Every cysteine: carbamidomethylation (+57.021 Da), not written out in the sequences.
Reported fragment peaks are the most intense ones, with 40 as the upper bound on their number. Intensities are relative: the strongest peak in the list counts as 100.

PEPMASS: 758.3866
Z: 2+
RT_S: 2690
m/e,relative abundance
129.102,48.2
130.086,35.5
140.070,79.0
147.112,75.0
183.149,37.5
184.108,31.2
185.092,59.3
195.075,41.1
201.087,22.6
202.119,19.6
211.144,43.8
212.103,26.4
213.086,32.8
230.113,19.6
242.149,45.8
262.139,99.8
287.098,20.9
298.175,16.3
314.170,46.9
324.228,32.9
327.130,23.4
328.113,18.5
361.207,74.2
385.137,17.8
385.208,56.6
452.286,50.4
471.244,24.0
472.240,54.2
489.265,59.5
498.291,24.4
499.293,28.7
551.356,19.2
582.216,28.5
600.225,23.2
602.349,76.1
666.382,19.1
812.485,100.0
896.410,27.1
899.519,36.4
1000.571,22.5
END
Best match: QTDGNTSPILQVDK
How sure: 99%
Modifications: none; Chemical formula: C63H106N18O25; Mass error: +0.7 ppm; Intensity explained: 76%; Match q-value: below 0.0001; Protein: Transcriptional regulatory protein CpxR (cpxR, B4F155); Measured neutral mass: 1514.759 Da; Residues whose order the peaks leave open: Q1-T2, D3-N5, P8-I9
Assigned peaks: 129.102 y1-H2O; 130.086 y1-NH3; 147.112 y1; 183.149 internal PI-CO; 185.092 internal SP; 202.119 a2; 211.144 internal PI; 212.103 b2-H2O; 213.086 b2-NH3; 230.113 b2; 242.149 internal LQ; 262.139 y2; 287.098 internal DGN; 298.175 internal SPI; 324.228 internal PIL; 327.130 b3-H2O; 328.113 b3-NH3; 361.207 y3; 385.137 b4-NH3; 452.286 internal PILQ; 472.240 y4-NH3; 489.265 y4; 551.356 internal PILQV; 600.225 b6-NH3; 602.349 y5; 666.382 internal PILQVD; 812.485 y7; 896.410 b9-H2O; 899.519 y8; 1000.571 y9

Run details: Species listed for the study: Candida albicans and Proteus mirabilis HI4320. Sample details: strain: HI4320; medium: KBM cell culture medium; treatment: none (unconditioned medium); time: 5 h. The digestion used trypsin. Acquisition was done on Q Exactive HF.